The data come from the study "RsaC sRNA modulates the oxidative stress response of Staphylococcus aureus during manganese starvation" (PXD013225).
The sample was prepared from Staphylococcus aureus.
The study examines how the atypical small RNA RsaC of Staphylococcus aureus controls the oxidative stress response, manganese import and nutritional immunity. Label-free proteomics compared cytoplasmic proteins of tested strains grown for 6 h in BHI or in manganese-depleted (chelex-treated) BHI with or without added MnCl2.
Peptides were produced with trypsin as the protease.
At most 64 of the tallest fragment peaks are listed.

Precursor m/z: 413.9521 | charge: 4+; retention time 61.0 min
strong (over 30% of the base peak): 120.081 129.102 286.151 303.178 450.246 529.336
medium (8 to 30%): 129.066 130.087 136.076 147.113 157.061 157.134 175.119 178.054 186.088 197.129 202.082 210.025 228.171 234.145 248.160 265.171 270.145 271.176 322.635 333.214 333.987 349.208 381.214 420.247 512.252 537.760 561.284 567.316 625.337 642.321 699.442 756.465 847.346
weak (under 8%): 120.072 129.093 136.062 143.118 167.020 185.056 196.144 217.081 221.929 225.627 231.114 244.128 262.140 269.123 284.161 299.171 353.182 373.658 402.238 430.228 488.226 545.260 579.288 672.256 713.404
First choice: VKSDN[+0.9840]NKATDEFQR, probability 80%; alternatively VKSDNN[+0.9840]KATDEFQR, probability 15%
The doubt is over which residue is modified.
Organism: Staphylococcus aureus
Measured neutral mass: 1651.779 Da
Fragment assignments, assuming the first:
120.081  imm(F)
175.119  y1
225.627  y3^2
228.171  b2
286.151  y2-NH3
303.178  y2
402.238  a4
430.228  b4
450.246  y3
537.760  b10^2
545.260  b5
561.284  y4-H2O
579.288  y4